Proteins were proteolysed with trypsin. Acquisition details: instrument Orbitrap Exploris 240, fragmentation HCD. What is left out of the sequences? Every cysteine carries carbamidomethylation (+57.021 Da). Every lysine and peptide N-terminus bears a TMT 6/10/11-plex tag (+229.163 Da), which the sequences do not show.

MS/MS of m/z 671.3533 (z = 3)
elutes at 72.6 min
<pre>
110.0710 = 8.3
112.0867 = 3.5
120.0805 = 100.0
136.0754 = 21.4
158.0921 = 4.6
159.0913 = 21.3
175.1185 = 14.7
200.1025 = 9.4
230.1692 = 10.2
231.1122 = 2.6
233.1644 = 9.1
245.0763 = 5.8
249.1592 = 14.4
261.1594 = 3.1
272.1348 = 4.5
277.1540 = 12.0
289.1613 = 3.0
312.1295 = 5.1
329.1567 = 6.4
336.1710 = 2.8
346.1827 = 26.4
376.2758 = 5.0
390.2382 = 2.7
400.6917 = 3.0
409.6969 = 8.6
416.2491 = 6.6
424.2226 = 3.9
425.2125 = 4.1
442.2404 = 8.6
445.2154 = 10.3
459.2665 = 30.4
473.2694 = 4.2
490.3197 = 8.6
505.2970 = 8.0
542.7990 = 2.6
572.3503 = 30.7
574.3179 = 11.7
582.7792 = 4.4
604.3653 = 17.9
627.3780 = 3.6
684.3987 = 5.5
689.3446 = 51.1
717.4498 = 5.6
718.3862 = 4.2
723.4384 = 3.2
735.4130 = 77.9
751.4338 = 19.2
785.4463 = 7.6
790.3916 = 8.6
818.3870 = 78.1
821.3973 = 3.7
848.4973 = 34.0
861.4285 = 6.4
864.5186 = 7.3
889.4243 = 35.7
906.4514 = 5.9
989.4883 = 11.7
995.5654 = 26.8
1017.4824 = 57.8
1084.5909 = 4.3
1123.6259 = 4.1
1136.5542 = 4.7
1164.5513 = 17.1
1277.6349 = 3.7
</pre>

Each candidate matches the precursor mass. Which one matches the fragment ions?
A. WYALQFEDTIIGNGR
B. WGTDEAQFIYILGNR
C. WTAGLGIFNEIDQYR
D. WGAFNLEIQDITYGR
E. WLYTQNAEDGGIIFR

B.

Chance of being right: 99%
Annotation: 112.0867 is immonium R-17, 120.0805 is immonium F, 136.0754 is immonium Y, 158.0921 is y1-17, 159.0913 is immonium W, 175.1185 is y1, 200.1025 is AQ internal, 230.1692 is intact tag, 233.1644 is FI-28 internal, 245.0763 is DE internal, 249.1592 is IY-28 internal, 261.1594 is FI internal, 272.1348 is y2-17, 277.1540 is IY internal, 289.1613 is y2, 329.1567 is y3-17, 346.1827 is y3, 390.2382 is IYI internal, 416.2491 is b1, 424.2226 is FIY internal, 442.2404 is y4-17, 459.2665 is y4, 473.2694 is b2, 572.3503 is y5, 574.3179 is b3, 689.3446 is b4, 718.3862 is y6-17, 735.4130 is y6, 790.3916 is y14-17^2+, 818.3870 is b5, 848.4973 is y7, 861.4285 is a6, 889.4243 is b6, 989.4883 is a7, 995.5654 is y8, 1017.4824 is b7, 1123.6259 is y9, 1136.5542 is a8, 1164.5513 is b8, 1277.6349 is b9